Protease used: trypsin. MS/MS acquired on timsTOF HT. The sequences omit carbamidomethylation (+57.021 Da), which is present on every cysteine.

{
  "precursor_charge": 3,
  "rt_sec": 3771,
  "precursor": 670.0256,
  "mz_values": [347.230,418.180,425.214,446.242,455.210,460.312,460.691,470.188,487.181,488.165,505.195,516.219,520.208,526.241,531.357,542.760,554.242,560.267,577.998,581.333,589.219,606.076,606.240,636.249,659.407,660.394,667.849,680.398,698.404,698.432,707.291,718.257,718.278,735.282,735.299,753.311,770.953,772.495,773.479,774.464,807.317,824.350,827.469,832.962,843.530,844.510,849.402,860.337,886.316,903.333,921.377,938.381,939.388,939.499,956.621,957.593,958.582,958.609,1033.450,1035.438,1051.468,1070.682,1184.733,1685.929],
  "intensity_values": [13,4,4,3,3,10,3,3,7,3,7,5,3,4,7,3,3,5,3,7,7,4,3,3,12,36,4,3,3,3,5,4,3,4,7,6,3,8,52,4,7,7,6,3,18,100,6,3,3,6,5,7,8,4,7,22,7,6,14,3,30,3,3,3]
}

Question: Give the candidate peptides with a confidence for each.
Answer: {"SDSNTTFANLIALQ[Deamidated]ALTVK": "firm"}

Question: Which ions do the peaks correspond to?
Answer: [(844.510, "y8"), (773.479, "y7"), (660.394, "y6"), (1051.468, "b10"), (957.593, "y9"), (1033.450, "b10-H2O"), (347.230, "y3"), (460.312, "y4"), (939.388, "b9 13C"), (531.357, "y5"), (735.299, "b7-H2O"), (938.381, "b9"), (807.317, "b8-NH3"), (487.181, "b5-H2O"), (824.350, "b8"), (589.219, "b6-NH3"), (505.195, "b5"), (753.311, "b7"), (921.377, "b9-NH3"), (1070.682, "y10"), (488.165, "b5-NH3"), (1184.733, "y11"), (606.240, "b6"), (446.242, "internal FANL")]

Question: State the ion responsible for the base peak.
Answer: The identity of the m/z 844.510 peak is y8: the last 8 residues (ALQALTVK), charge 1+.

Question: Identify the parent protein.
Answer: Alpha/beta hydrolase (D1632_03905, A0A3M7LG72), residues 205 to 223 (not unique: other genes encoding it, 1).

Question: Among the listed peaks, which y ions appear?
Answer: y3, y4, y5, y6, y7, y8, y9, y10 and y11.